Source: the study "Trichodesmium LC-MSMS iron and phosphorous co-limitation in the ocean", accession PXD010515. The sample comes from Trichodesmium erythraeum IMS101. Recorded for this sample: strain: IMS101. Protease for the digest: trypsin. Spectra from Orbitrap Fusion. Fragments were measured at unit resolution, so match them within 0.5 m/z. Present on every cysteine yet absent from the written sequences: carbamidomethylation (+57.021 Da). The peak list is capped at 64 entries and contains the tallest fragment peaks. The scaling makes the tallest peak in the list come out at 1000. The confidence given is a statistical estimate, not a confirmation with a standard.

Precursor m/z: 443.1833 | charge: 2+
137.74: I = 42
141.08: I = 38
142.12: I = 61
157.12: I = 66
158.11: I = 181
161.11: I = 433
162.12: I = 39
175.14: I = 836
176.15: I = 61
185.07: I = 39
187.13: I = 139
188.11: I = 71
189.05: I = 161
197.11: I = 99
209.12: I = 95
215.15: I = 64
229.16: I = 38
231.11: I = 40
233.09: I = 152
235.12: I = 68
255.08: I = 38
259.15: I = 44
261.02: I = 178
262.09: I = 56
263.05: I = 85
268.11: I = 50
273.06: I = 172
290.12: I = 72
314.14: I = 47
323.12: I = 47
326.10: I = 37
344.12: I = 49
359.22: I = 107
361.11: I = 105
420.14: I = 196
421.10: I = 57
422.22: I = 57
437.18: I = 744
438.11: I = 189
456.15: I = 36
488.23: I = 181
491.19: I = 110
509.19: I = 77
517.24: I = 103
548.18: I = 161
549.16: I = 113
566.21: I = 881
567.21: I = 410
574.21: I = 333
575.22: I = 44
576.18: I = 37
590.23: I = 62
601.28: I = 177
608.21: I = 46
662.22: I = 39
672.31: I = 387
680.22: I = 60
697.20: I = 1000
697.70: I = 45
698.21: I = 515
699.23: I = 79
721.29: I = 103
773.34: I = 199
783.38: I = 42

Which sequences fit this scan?
GMMEFDR (confident, 99%)

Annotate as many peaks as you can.
175.14 = y1; 290.12 = y2; 437.18 = y3; 566.21 = y4; 697.20 = y5; 189.05 = b2; 157.12 = y1-H2O; 158.11 = y1-NH3; 273.06 = y2-NH3; 420.14 = y3-NH3; 548.18 = y4-H2O; 680.22 = y5-NH3; 161.11 = a2; 438.11 = y3 13C; 567.21 = y4 13C

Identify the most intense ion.
The peak at m/z 697.20 comes from y5, that is, the last 5 residues (MEFDR), charge 1+.

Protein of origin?
Large ribosomal subunit protein uL1 (rplA, Q119S7), residues 107 to 113.